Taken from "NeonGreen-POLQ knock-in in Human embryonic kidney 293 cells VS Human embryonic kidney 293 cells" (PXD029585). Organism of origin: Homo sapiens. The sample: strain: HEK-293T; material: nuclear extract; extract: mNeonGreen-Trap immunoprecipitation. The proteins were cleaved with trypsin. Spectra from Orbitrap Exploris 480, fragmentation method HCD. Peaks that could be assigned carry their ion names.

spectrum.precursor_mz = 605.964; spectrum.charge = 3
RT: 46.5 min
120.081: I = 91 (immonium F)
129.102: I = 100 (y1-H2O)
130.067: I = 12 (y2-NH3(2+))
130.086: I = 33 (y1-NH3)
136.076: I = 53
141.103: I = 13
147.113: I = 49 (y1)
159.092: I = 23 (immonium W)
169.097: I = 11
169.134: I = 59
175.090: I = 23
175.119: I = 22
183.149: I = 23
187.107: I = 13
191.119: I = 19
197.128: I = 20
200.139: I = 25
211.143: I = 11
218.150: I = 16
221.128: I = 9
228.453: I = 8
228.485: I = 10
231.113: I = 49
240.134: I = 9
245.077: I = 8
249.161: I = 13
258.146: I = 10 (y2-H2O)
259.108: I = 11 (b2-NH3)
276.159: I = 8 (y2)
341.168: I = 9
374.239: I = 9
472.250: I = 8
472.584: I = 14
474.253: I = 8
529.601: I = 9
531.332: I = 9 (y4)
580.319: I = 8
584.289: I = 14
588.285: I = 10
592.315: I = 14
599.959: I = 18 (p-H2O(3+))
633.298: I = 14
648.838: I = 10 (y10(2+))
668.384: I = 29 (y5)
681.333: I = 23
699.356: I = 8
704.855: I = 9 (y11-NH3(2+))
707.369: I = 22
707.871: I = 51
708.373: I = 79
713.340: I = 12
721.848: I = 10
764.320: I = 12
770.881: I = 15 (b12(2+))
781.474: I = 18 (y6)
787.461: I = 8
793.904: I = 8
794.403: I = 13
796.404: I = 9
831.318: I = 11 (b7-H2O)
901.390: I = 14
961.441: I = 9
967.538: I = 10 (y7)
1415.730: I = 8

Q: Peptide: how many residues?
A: 14 residues in total.

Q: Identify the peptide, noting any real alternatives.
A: QFDENTNWLHRVEK
Est. probability: 99%
Next best: none

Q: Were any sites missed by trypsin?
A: 1 (after R11).